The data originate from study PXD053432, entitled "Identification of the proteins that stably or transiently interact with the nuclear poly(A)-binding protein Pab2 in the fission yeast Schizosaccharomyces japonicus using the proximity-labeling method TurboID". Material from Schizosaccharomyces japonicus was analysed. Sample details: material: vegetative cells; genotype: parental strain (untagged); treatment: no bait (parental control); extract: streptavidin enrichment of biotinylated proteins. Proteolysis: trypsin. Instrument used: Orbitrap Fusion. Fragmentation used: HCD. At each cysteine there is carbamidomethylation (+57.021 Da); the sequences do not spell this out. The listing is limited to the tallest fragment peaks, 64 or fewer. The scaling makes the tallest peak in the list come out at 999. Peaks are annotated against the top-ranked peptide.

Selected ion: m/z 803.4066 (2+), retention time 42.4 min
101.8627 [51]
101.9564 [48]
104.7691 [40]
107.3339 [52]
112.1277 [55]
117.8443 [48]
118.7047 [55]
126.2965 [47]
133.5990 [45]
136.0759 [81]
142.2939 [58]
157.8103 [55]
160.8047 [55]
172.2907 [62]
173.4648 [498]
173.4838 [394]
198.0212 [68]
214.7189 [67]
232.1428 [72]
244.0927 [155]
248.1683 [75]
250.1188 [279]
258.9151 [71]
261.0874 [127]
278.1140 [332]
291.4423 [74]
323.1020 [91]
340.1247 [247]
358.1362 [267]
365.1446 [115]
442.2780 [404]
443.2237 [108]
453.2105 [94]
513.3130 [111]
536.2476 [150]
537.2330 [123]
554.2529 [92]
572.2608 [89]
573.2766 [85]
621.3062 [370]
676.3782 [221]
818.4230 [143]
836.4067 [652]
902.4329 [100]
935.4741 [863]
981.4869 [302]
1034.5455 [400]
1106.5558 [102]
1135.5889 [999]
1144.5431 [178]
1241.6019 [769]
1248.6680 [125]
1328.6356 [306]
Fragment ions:
imm Y	136.0759
y2	232.1428
b2	244.0927
b3-H2O	340.1247
b3	358.1362
y4	442.2780
int(NNIT)	443.2237
b4-H2O	453.2105
y5	513.3130
b5-H2O	554.2529
b5	572.2608
y6	676.3782
y7	836.4067
y8	935.4741
y9	1034.5455
y10	1135.5889
y11	1248.6680
First choice: ENNITVVCYAPLGR
Estimated confidence: 0.99
Other possibilities: none in contention
Elemental formula: C69H112N20O22S
Share of listed intensity explained: 48%
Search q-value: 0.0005
Protein match: Aldose reductase YakC (yak3, B6JUU4)
Measured neutral mass: 1604.799 Da
Likely co-fragmented peptide: NYSPYYNTIDDLK/2 at m/z 803.37, with b2 278.1140, b3 365.1446, y7 818.4230, y8 981.4869, y9 1144.5431, y10 1241.6019, y11 1328.6356